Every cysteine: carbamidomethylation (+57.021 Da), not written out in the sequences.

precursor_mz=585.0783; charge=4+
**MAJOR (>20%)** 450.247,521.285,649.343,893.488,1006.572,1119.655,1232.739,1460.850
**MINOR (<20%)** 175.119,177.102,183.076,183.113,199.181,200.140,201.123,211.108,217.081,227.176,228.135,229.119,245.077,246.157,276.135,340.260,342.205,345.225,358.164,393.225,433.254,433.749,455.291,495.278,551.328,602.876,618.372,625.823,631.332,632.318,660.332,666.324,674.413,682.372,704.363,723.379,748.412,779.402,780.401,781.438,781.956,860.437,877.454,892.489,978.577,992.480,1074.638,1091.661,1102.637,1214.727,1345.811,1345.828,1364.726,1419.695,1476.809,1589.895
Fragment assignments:
m/z 175.119: y1
m/z 246.157: y2
m/z 393.225: y3
m/z 450.247: y4
m/z 521.285: y5
m/z 649.343: y6
m/z 748.412: y7
m/z 877.454: y8
m/z 992.480: y9
m/z 723.379: b6
m/z 780.401: b7
m/z 893.488: b8
m/z 1006.572: b9
m/z 1119.655: b10
m/z 1232.739: b11
m/z 1345.828: b12
m/z 1460.850: b13
m/z 1589.895: b14
m/z 632.318: y6-NH3
m/z 495.278: b9-NH3^2
m/z 1102.637: b10-NH3
m/z 551.328: b10-H2O^2
m/z 1214.727: b11-H2O
m/z 978.577: a9
m/z 1091.661: a10
m/z 183.113: VT-H2O internal
m/z 199.181: IL-CO internal
m/z 200.140: VQ-CO internal
m/z 201.123: VT internal
m/z 217.081: DE-CO internal
m/z 227.176: IL internal
m/z 228.135: VQ internal
m/z 229.119: LD internal
m/z 245.077: DE internal
m/z 276.135: AGF internal
m/z 340.260: ILL internal
m/z 342.205: ILD internal
m/z 358.164: LDE internal
m/z 455.291: LILD internal
Proposed peptides:
  KVTQEHGILLILDEVQAGFAR, probability 0.99
Mods: none; Calculated mass: 2336.2852 Da; Mass error: -0.5 ppm; Share of listed intensity explained: 90%; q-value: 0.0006; Neutral mass: 2336.284 Da

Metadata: Organism(s): Enterobacter cloacae. Recorded for this sample: strain: ATCC 23355; material: cell lysate; extract: streptavidin enrichment of click-labelled proteins. The protease here was trypsin. Data were collected on Q Exactive Plus. Multiply charged fragments may be listed at their singly charged m/z, since the data were charge-deconvoluted.